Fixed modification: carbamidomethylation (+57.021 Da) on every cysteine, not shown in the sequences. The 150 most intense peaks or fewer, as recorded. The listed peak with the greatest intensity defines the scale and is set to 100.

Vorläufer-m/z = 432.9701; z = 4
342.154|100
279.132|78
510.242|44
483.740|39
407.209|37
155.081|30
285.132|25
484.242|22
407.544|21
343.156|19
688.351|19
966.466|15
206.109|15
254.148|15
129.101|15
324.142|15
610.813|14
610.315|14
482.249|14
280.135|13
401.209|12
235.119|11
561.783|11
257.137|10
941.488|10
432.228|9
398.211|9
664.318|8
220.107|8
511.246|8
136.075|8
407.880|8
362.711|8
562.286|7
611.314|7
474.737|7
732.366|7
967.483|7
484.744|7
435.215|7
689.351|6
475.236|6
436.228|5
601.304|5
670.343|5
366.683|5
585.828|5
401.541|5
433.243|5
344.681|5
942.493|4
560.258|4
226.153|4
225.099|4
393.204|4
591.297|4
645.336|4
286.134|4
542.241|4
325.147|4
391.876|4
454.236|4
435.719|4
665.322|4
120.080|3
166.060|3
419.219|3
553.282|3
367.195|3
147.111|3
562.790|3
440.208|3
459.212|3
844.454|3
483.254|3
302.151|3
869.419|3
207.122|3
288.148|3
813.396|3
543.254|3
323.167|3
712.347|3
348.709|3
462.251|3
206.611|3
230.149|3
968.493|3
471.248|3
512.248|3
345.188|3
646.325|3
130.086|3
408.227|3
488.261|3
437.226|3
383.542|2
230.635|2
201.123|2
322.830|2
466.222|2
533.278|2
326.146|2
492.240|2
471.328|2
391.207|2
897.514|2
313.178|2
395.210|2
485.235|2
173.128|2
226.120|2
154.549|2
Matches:
- HFGPAPGVPHSHTKPY 0.99
Elemental formula: C81H113N23O20; Monoisotopic mass: 1727.8532 Da; Mass error: -1.1 ppm; Matched intensity: 77%; Bonds covered: 11 of 15; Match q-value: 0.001; From protein: Large ribosomal subunit protein eL18 (rpl-18, O45946); Location: 151-166; Taxon: Caenorhabditis elegans; Peptide ends: one end was not made by the enzyme
Assignments: 279.132 y2 +PY, 645.336 y5 +HTK, 323.167 y5++, 732.366 y6 +S, 366.683 y6++, 869.419 y7 +H, 435.215 y7++, 966.466 y8 +P, 483.740 y8++, 322.830 y8+++, 533.278 y9++ +V, 561.783 y10++ +G, 610.315 y11++ +P, 407.209 y11+++, 482.249 y14+++ +GPA, 285.132 b2 +HF, 342.154 b3 +G, 220.107 b4++ +P, 510.242 b5 +A, 664.318 b7 +PG, 474.737 y8-H2O++, 553.282 y10-NH3++, 601.304 y11-H2O++, 324.142 b3-H2O, 492.240 b5-H2O, 257.137 a2, 155.081 int. GP, 207.122 int. PH-CO, 225.099 int. HS, 226.153 int. KP, 230.149 int. TK, 235.119 int. PH, 254.148 int. PGV, 302.151 int. FGP, 326.146 int. SHT, 391.207 int. GVPH, 454.236 int. SHTK, 488.261 int. PGVPH, 560.258 int. PHSHT, 688.351 int. PHSHTK, 120.080 imm F, 136.075 imm Y, 280.135 y2 isotope, 286.134 b2 isotope, 325.147 b3-H2O isotope, 343.156 b3 isotope, 407.544 y11+++ isotope, 407.880 y11+++ 2nd isotope, 435.719 y7++ isotope, 475.236 y8-H2O++ isotope, 484.242 y8++ isotope, 484.744 y8++ 2nd isotope, 511.246 b5 isotope, 512.248 b5 2nd isotope, 562.286 y10++ isotope, 562.790 y10++ 2nd isotope, 610.813 y11++ isotope, 611.314 y11++ 2nd isotope, 665.322 b7 isotope, 689.351 int. PHSHTK isotope

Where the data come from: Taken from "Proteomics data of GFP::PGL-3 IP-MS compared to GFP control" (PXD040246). The sample comes from Caenorhabditis elegans. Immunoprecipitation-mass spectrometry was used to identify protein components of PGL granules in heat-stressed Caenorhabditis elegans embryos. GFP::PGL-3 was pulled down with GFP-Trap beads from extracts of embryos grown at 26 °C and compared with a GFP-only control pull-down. Conditions of this sample: material: embryos; treatment: heat stress (26 °C); extract: GFP-Trap immunoprecipitation. Enzyme: trypsin. Measured on Orbitrap Exploris 480 (HCD).